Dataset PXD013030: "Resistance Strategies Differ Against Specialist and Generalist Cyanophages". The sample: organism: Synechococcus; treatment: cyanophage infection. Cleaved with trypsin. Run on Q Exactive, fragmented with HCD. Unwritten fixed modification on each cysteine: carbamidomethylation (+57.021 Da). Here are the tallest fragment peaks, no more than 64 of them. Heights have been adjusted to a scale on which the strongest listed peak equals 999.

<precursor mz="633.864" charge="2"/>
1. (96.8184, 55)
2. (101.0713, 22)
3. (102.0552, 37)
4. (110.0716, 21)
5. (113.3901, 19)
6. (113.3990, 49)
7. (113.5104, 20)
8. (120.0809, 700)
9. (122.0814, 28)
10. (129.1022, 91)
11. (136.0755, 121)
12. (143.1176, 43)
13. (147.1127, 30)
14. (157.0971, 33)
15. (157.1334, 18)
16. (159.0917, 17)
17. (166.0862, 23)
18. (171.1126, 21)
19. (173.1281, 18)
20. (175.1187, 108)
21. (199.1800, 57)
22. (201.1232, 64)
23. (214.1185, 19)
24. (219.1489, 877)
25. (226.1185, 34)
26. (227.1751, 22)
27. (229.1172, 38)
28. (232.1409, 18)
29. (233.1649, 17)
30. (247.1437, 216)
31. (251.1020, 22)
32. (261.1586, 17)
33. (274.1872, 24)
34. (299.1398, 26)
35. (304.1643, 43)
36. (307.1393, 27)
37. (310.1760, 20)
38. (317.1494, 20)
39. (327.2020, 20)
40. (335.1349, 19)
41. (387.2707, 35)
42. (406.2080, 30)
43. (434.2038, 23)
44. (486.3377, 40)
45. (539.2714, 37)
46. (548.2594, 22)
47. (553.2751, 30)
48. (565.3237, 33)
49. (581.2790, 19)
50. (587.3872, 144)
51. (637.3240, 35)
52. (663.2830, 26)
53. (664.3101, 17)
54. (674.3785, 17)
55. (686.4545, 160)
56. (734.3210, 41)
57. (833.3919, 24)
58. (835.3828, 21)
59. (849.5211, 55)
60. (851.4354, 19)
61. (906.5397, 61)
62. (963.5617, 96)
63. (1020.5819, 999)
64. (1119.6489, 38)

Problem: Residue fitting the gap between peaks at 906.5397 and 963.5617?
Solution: The step is 57.0220; glycine (G) has residue mass 57.0215 and matches it.

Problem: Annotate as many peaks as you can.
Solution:
175.1187 → y1 +R
274.1872 → y2 +V
387.2707 → y3 +L
486.3377 → y4 +V
587.3872 → y5 +T
686.4545 → y6 +V
849.5211 → y7 +Y
906.5397 → y8 +G
963.5617 → y9 +G
1020.5819 → y10 +G
1119.6489 → y11 +V
247.1437 → b2 +FV
304.1643 → b3 +G
219.1489 → a2
129.1022 → int. VG-CO
157.0971 → int. VG
173.1281 → int. VT-CO
201.1232 → int. VT
214.1185 → int. VGG
335.1349 → int. GGGY
120.0809 → imm(F)
136.0755 → imm(Y)

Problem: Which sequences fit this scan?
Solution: FVGGGYVTVLVR
Conf.: 99%

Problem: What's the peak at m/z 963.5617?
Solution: mz=963.5617; ion=y9; description=the last 9 residues (GGYVTVLVR), charge 1+

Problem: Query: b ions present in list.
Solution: b2 and b3.

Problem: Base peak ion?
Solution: m/z 1020.5819 is identified as y10, representing the last 10 residues (GGGYVTVLVR), charge 1+.

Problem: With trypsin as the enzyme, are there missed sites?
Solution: None present.